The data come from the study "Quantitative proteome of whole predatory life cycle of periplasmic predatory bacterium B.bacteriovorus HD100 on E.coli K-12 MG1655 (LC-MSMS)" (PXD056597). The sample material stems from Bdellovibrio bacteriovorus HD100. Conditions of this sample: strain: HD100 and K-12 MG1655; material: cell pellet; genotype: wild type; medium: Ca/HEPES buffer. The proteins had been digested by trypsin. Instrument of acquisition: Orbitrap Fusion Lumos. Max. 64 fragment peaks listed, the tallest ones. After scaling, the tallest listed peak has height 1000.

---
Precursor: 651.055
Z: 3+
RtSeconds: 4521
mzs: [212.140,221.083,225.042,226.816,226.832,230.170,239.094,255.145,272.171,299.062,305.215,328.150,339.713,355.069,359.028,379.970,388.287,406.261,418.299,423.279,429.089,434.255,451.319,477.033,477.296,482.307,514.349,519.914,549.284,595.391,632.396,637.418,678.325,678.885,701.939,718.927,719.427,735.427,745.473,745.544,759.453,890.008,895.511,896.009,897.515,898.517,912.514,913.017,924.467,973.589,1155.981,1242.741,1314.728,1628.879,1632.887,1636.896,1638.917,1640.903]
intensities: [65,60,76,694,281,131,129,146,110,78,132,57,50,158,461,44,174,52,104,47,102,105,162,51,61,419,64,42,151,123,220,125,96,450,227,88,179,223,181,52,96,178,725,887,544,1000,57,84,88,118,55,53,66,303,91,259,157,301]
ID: [TMTpro]-EDEFVK[TMTpro]IPLPR (prob. 0.99)
Elemental formula: C78[13C]14H149N17[15N]4O24
Monoisotopic mass: 1950.1435 Da
Share of listed intensity explained: 23%
Order not fixed by the main ion series: F4-V5, P8-L9, P10-R11
Peak labels: 272.171 y2; 482.307 y4; 595.391 y5; 514.349 y6²⁺; 637.418 y8²⁺; 701.939 y9²⁺; 759.453 y10²⁺; 434.255 b1; 549.284 b2; 678.325 b3; 924.467 b5; 678.885 b6²⁺; 735.427 b7²⁺; 255.145 y2-NH3; 406.261 a1; 305.215 whole tag